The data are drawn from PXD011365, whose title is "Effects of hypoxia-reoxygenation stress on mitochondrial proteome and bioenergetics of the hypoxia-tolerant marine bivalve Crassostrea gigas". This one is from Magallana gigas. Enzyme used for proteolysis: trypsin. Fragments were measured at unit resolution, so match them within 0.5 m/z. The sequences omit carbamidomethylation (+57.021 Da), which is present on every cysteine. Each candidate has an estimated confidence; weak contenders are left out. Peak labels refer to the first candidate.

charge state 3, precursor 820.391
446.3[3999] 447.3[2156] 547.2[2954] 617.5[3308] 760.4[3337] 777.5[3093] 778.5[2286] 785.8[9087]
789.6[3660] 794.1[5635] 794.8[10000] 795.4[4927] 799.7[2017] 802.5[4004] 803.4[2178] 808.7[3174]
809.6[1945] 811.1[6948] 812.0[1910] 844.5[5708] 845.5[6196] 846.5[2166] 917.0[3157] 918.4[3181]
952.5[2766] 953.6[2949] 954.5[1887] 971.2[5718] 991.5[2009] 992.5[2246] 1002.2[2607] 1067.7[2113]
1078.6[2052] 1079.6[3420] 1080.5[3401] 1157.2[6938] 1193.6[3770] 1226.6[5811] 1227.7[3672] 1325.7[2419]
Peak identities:
- 760.4: y7
- 918.4: y9
- 617.5: y12^2
- 789.6: y15^2
- 971.2: y18^2
- 795.4: b6
- 1226.6: b10
- 1227.7: b10 iso1
Call: FEEIYLSETNPSMSANLDTAVK (0.90)
Modifications: none
Molecular formula: C107H167N25O39S